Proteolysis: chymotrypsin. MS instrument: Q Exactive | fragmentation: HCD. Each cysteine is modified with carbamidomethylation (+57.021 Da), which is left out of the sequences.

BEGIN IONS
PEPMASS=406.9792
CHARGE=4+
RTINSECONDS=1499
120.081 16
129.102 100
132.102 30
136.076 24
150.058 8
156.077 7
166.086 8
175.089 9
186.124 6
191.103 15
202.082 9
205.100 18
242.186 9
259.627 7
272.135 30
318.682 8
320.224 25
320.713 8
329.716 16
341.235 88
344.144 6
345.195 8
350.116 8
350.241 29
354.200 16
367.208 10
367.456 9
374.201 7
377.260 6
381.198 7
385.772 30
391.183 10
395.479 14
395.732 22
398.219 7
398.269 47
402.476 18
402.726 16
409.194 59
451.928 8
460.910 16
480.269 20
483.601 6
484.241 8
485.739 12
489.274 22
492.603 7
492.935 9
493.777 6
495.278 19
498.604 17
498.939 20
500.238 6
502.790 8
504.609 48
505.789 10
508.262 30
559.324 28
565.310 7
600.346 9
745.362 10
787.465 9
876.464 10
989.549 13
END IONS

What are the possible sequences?
RDHVKAMEERKLL (confidence 0.99)

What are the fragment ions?
132.102 → y1
205.100 → b3^2+
272.135 → b2
318.682 → b5^2+
320.713 → y5-H2O^2+
329.716 → y5^2+
345.195 → b6-H2O^2+
354.200 → b6^2+
381.198 → a3
391.183 → b3-H2O
402.476 → precursor-H2O^4+
402.726 → precursor-NH3^4+
409.194 → b3
451.928 → y11^3+
460.910 → b11^3+
480.269 → a4
484.241 → b8^2+
495.278 → y8^2+
498.604 → b12^3+
498.939 → b12^3+ M+1
508.262 → b4
559.324 → y9^2+
600.346 → y10-NH3^2+
787.465 → y6
989.549 → y8

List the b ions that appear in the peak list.
b2, b3, b4, b5, b6, b8, b11 and b12.